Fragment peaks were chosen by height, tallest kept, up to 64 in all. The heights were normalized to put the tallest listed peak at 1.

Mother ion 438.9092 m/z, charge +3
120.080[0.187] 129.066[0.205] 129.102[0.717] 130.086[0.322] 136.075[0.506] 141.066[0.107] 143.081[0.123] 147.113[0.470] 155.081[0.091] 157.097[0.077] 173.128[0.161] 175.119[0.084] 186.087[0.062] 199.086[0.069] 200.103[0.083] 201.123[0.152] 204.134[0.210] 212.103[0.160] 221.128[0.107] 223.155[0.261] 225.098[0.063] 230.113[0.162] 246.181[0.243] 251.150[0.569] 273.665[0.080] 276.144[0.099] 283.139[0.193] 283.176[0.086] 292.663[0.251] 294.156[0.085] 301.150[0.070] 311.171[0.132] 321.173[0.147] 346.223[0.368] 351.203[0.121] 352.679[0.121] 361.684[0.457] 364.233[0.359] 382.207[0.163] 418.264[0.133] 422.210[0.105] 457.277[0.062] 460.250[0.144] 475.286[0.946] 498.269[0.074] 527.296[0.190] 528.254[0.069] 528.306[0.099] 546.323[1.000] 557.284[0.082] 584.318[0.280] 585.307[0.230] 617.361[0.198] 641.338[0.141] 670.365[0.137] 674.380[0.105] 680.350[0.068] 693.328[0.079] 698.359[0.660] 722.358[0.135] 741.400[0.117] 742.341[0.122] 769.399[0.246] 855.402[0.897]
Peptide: HLLYGGGAAGATVK
How sure: 0.99
Other candidates: none in contention
Formula: C59H95N17O17; Measured neutral mass: 1313.706 Da; Residues the ladder does not order: H1-L2, A11-T12
Assignments: 147.11 -> y1; 246.18 -> y2; 418.26 -> y4; 475.29 -> y5; 546.32 -> y6; 273.67 -> y6^2; 617.36 -> y7; 674.38 -> y8; 251.15 -> b2; 364.23 -> b3; 527.30 -> b4; 584.32 -> b5; 292.66 -> b5^2; 641.34 -> b6; 321.17 -> b6^2; 698.36 -> b7; 769.40 -> b8; 129.10 -> y1-H2O; 130.09 -> y1-NH3; 201.12 -> y4-NH3^2; 457.28 -> y5-H2O; 346.22 -> b3-H2O; 680.35 -> b7-H2O; 223.16 -> a2; 670.37 -> a7; 741.40 -> a8; 129.07 -> internal GA; 143.08 -> internal AA; 186.09 -> internal GGA; 200.10 -> internal GAA; 212.10 -> internal GAT-H2O; 230.11 -> internal GAT; 301.15 -> internal AGAT; 136.08 -> imm. Y

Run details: Organism of origin: Marchantia polymorpha. Digested with trypsin. The measurements used Orbitrap Exploris 480 as the mass spectrometer and HCD for fragmentation.